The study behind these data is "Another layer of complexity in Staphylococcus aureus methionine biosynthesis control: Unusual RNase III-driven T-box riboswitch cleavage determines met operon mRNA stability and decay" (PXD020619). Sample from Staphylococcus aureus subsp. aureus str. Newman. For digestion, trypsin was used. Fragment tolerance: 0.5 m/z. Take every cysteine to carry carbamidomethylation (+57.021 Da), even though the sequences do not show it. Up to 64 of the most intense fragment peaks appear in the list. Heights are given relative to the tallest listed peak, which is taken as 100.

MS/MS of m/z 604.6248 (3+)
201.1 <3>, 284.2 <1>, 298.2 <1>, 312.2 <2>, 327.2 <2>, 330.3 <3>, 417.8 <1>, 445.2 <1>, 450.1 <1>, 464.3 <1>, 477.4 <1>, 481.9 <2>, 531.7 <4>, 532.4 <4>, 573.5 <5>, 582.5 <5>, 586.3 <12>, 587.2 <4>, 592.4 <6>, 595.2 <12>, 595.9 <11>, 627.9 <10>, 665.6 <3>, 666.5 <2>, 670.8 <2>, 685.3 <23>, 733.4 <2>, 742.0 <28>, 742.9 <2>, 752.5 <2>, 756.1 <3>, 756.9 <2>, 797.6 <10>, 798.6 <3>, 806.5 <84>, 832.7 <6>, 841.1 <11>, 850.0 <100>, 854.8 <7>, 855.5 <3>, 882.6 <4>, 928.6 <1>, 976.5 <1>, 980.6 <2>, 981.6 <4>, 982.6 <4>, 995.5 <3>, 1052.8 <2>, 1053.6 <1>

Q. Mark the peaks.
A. {"627.9": "y9^2", "685.3": "y10^2 +D", "742.0": "y11^2 +L", "806.5": "y12^2 +E", "850.0": "y13^2 +S", "201.1": "b2 +IS", "330.3": "b3 +E", "756.1": "b12^2", "797.6": "y12-18^2", "841.1": "y13-18^2", "312.2": "b3-18"}

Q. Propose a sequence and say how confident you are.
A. ISELDFK[Label:13C(6)15N(2)]ENECHFK[Label:13C(6)15N(2)], probability 99%